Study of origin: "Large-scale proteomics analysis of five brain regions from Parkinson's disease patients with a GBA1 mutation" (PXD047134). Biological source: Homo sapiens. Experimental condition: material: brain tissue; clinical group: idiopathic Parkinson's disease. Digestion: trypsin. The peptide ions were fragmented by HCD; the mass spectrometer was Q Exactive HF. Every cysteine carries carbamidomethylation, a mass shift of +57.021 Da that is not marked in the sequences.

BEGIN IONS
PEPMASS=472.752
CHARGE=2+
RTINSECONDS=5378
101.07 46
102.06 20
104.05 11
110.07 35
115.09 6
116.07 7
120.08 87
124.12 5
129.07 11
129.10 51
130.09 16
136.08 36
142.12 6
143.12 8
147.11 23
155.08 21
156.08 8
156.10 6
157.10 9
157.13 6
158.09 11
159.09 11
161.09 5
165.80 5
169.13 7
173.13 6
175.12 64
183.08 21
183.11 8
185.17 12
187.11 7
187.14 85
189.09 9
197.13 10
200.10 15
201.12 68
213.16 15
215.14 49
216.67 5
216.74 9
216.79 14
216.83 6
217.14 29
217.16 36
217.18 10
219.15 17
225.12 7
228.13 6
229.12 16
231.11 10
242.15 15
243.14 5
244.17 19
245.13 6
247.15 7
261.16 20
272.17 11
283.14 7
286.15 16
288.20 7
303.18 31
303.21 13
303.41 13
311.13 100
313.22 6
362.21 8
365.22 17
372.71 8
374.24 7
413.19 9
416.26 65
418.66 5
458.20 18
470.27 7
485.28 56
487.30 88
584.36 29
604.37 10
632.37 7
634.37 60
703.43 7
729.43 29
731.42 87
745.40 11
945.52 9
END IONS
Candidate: (-17.03)-QAQFALQR
ID confidence: 99%
Other possibilities: n/a
Mods: cyclisation to pyroglutamate on the N-terminus
Intensity explained: 36%
Bonds covered: 6 of 7
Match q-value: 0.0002
Organism: Homo sapiens
Neutral mass: 943.489 Da
Fragment matches: 311.13 is b3, 487.30 is y4, 120.08 is immonium F, 416.26 is y3, 175.12 is y1, 634.37 is y5, 101.07 is immonium Q, 303.18 is y2, 155.08 is a2, 183.08 is b2, 458.20 is b4, 286.15 is y2-NH3, 745.40 is y6-NH3, 158.09 is y1-NH3, 283.14 is a3